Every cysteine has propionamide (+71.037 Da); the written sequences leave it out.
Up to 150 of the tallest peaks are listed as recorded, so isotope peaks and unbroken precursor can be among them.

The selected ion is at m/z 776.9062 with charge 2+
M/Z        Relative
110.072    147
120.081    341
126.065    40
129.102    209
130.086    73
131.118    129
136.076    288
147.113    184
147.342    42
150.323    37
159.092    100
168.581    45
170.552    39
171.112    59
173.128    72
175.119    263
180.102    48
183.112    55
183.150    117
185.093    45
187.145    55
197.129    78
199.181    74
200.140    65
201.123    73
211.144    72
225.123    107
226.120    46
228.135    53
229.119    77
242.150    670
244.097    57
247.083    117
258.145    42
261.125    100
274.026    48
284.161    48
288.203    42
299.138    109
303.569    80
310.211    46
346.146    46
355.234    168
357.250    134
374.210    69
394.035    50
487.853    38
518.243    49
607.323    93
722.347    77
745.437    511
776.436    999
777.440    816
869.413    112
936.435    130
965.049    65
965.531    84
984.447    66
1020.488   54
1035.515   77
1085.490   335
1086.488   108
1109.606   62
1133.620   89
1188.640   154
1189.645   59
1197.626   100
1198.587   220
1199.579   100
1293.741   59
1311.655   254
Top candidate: LQIITDFDMTLSR
ID confidence: confident, 99%
PTMs: none | Elemental formula: C68H113N17O22S | Share of listed intensity explained: 29% | Backbone bonds with an ion: 8 of 12 | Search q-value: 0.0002 | Protein's organism: Bos taurus | Neutral mass: 1551.798 Da | Order not fixed by the main ion series: L1-Q2, M9-S12
Peak annotations:
120.081,imm(F)
175.119,y1
225.123,b2-NH3
242.150,b2
355.234,b3
607.323,y5
722.347,y6
869.413,y7
984.447,y8
1085.490,y9
1086.488,y9 isotope
1198.587,y10
1311.655,y11

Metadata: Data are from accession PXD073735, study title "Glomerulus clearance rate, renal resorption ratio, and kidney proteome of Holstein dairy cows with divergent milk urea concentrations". Organism(s): Bos taurus. Recorded for this sample: strain: German Holstein; material: kidney cortex and medulla; medium: total mixed ration, 15% crude protein. Proteins were digested with trypsin. Instrument | Q Exactive HF.